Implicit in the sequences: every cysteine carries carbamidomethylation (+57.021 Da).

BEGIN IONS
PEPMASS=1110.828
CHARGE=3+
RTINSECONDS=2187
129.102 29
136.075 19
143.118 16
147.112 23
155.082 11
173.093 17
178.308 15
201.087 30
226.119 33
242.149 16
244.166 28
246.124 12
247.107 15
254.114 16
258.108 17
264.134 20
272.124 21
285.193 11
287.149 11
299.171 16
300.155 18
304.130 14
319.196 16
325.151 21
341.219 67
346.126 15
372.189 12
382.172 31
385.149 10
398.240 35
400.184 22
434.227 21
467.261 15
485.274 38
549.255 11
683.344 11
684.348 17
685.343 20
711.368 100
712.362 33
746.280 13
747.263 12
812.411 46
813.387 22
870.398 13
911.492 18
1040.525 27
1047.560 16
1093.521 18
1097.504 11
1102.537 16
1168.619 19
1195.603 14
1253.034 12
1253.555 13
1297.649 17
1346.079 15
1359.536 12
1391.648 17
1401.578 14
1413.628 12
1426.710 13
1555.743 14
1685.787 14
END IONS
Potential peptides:
1. EAAAGIQWSEEETEDEEEEKEVTPESGPPK - firm
Modifications: none
Formula: C140H212N34O60
Share of listed intensity explained: 55%
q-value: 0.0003
Neutral mass: 3329.462 Da
Order not fixed by the main ion series: E1-A2, A4-G5, I6-E16, P24-E25
Peak labels: 711.368 [y7]; 341.219 [y3]; 812.411 [y8]; 485.274 [y5]; 398.240 [y4]; 382.172 [b5-H2O]; 201.087 [b2]; 129.102 [y1-H2O]; 244.166 [y2]; 1040.525 [y10]; 147.112 [y1]; 400.184 [b5]; 272.124 [b3]; 325.151 [b4-H2O]; 1168.619 [y11]; 911.492 [y9]; 173.093 [a2]; 1297.649 [y12]; 254.114 [b3-H2O]; 242.149 [int(IQ)]; 299.171 [int(GIQ)]; 346.126 [int(SEE)]; 467.261 [y5-H2O]; 1555.743 [y14]; 1426.710 [y13]; 372.189 [a5]; 155.082 [int(GP)]

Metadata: The sample was prepared from Homo sapiens. Conditions of this sample: strain: HEK293T; material: cells; genotype: overexpression of Flag-tagged Amuc_2172; treatment: bait: Flag-Amuc_2172; extract: anti-Flag immunoprecipitation. Digestion of the proteins employed trypsin. Instrument used: Orbitrap Fusion Lumos. Fragmentation used: HCD.